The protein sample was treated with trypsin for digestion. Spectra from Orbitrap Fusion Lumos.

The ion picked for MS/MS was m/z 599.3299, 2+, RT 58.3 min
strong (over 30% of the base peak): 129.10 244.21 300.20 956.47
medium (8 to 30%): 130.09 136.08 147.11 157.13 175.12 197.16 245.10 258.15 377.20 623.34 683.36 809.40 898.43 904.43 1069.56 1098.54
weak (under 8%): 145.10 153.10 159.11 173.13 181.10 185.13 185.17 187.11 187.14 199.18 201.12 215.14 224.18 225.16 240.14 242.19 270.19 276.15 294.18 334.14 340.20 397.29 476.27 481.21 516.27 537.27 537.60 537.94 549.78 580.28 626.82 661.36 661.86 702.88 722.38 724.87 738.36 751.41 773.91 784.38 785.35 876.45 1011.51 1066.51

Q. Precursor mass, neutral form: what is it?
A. M = (m/z − 1.00728) × 2 = 1196.645 Da.

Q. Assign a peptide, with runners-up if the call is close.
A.
1) KLFADFVTEK	99%

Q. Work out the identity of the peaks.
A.
- y1-H2O, 129.10
- y1-NH3, 130.09
- y1, 147.11
- b2-H2O, 224.18
- b2-NH3, 225.16
- b2, 242.19
- y2-H2O, 258.15
- y2, 276.15
- internal FAD, 334.14
- y3, 377.20
- y4, 476.27
- internal FADF, 481.21
- y5, 623.34
- b6, 722.38
- y6, 738.36
- y7, 809.40
- y8, 956.47
- y9, 1069.56

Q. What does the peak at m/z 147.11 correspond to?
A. Peak m/z 147.11 -> y1: the last residue (K), charge 1+.